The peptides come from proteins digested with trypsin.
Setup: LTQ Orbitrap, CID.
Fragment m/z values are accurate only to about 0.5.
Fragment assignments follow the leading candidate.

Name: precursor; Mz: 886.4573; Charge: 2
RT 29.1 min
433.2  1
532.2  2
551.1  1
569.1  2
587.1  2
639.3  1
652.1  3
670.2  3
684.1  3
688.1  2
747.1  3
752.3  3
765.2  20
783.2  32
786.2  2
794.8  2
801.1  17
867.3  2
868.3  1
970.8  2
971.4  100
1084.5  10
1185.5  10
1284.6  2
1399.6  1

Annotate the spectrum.
532.2 y4
971.4 y8
1084.5 y9 +I
1185.5 y10 +T
688.1 b7
801.1 b8 +I
569.1 b6-H2O
670.2 b7-H2O
783.2 b8-H2O

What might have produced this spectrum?
TVTADVTIPQDVVEER
Confidence in the match: 99%

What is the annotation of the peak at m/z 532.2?
The signal at m/z 532.2 is annotated y4: the last 4 residues (VEER), charge 1+.

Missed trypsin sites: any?
No missed sites.

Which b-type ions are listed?
b7 and b8.

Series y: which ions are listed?
y4, y8, y9 and y10.